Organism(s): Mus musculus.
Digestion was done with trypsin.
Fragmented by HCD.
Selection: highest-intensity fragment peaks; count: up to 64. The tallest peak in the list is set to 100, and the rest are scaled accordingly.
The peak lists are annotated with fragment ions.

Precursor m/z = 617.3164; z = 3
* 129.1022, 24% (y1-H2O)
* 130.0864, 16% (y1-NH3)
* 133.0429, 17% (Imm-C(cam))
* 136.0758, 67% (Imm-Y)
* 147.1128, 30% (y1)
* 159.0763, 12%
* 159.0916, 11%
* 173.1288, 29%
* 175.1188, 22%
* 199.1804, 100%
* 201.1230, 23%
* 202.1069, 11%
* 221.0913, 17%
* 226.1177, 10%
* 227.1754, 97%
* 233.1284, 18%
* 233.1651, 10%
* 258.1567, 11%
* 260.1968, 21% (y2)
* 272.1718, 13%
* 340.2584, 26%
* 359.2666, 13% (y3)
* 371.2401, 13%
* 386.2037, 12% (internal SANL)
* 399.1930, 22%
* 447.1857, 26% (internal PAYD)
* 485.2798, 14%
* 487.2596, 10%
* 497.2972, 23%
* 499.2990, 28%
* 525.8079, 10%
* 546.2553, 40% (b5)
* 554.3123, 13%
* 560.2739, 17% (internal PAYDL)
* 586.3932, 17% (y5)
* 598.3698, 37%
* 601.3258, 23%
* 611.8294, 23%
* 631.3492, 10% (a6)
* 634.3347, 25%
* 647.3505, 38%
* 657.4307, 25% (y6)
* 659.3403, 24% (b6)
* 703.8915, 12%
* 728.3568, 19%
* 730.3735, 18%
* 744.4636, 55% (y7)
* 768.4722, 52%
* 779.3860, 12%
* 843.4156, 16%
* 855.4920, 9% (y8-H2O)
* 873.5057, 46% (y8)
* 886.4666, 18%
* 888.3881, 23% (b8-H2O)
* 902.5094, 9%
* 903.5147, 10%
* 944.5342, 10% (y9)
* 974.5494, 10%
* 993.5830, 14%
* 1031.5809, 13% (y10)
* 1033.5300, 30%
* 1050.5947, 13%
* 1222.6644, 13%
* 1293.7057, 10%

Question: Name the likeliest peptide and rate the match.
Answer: VPAYDLC[Carbamidomethyl]SAESANLVLK
Confidence: 99%